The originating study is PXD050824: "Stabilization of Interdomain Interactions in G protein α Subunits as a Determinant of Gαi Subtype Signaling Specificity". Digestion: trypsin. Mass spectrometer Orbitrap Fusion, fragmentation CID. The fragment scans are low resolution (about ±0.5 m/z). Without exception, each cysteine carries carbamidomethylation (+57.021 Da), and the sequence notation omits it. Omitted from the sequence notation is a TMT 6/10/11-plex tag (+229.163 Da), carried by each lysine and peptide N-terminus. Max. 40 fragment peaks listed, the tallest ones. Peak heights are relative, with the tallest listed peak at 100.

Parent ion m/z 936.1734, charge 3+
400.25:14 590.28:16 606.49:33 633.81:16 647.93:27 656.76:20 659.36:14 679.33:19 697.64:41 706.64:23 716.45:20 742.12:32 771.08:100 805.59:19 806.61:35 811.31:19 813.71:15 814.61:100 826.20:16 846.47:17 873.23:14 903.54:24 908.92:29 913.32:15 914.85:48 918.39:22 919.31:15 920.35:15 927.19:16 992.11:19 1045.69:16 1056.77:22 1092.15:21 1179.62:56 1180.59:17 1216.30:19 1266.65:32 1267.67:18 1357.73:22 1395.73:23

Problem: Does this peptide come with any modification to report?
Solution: Yes, as follows: oxidation on M17.

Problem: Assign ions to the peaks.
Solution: b10++ at 771.08; b11++ at 814.61; y8 at 1179.62; b7++ at 606.49; y9 at 1266.65; b9++ at 706.64; y10 at 1395.73; b15++ at 1056.77; b16++ at 1092.15; b11-H2O++ at 805.59; b14++ at 992.11; b18++ at 1216.30; y9 M+1 at 1267.67; y8 M+1 at 1180.59; y9++ at 633.81; y8++ at 590.28; b3++ at 400.25

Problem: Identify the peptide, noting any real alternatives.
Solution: {"KPDAEVLTVESPEEEAM(ox)TK": "secure"}

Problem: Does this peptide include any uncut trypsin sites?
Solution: No missed cleavages.

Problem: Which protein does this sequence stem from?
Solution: Protein AHNAK2 (AHNAK2, Q8IVF2), residues 5165 to 5183.

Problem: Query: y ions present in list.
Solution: y8, y9 and y10.

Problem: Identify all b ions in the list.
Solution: b3, b7, b9, b10, b11, b14, b15, b16 and b18.